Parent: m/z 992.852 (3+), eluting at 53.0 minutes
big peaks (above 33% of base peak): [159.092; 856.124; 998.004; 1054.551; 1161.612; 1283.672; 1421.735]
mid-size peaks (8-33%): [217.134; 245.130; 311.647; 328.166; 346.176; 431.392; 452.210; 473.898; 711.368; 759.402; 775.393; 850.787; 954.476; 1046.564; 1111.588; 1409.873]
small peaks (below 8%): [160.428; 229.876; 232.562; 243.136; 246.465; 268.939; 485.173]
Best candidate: [-17.0265]-QLWPFTIISGTAEKPMIVVEYKGEEK (60%)
Interpreted peaks: 1054.551 y19 2+ | 1283.672 y23 2+ | 998.004 y18 2+ | 1421.735 y12 | 1161.612 y21 2+ | 159.092 immonium W | 328.166 internal PFT-H2O | 217.134 internal PF-CO | 346.176 internal PFT | 711.368 y12 2+ | 245.130 internal PF

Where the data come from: Sample species: Arabidopsis thaliana. Peptides were produced with trypsin as the protease.